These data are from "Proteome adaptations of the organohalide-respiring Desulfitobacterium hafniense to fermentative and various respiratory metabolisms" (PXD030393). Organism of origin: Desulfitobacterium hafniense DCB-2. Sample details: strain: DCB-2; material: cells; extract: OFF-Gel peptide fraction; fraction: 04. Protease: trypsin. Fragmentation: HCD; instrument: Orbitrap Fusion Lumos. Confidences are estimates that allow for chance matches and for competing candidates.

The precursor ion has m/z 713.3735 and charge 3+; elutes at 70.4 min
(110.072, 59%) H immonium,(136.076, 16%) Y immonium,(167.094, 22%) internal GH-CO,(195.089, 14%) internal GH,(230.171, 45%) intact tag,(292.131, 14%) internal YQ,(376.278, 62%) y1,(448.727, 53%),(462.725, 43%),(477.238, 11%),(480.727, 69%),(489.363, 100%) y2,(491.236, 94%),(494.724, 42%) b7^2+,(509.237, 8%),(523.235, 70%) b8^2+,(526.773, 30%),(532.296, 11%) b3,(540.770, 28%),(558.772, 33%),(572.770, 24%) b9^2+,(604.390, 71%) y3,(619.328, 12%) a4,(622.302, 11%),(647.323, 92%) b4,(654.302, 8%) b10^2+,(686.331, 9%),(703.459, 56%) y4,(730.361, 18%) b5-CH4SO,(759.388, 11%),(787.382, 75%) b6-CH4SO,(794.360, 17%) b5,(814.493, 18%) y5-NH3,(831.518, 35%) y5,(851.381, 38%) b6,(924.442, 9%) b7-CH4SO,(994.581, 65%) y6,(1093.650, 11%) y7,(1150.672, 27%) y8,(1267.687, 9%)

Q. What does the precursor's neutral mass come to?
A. 2137.099 Da, which is the difference m/z − 1.00728 multiplied by 3.

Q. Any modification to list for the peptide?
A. Yes. To be listed: a TMT 6/10/11-plex tag on the N-terminus, oxidation on M5 and a TMT 6/10/11-plex tag on K15.

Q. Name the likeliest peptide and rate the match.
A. [+229.1629]-SSQDM[+15.9949]GHGVYQVDIK[+229.1629]
Reliability: near certain
Other contenders: none